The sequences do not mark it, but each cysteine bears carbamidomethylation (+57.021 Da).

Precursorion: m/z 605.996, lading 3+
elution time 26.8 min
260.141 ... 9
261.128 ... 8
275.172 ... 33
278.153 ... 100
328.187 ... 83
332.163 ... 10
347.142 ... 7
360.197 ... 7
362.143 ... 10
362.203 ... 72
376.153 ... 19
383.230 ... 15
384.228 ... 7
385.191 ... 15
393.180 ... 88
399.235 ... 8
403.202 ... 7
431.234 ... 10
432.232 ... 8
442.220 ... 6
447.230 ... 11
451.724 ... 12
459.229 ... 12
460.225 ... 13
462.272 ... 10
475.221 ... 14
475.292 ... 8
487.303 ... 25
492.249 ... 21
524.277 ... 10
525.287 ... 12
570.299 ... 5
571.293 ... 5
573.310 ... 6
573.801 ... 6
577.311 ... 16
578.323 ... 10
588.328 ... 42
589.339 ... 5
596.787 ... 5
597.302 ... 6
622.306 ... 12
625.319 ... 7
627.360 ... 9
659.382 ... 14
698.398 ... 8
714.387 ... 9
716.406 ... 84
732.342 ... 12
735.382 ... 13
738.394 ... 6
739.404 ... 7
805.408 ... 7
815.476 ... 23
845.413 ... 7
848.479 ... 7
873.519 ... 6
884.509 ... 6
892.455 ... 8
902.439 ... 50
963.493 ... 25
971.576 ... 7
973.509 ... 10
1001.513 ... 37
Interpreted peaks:
716.406: y8
902.439: b8
1001.513: b9
487.303: y5
815.476: y9
492.249: b9-H2O^2
659.382: y7
732.342: b6
451.724: b8^2
973.509: a9
698.398: y8-H2O
399.235: y9-H2O^2
845.413: b7
971.576: y11
570.299: b11-H2O^2
Possible sequences:
  MRDDLTIGVVGATGVVGR (prob. 90%)
PTMs: none; Molecular formula: C76H134N24O25S; Bonds covered: 7 of 17; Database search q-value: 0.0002; From protein: Semialdehyde dehydrogenase family protein (MXAN_2560, Q1D994); Taxon: Myxococcus xanthus; Precursor neutral mass: 1814.966 Da; Order taken from the database: M1-T6, A12-T13, G14-R18

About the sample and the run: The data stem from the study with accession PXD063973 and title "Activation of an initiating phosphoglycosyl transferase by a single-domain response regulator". Biological source: Myxococcus xanthus DK 1622. Sample conditions: strain: DK1622 background; material: cells. For digestion, trypsin was used. Peptides were fragmented with HCD and the spectra were recorded on Orbitrap Exploris 480.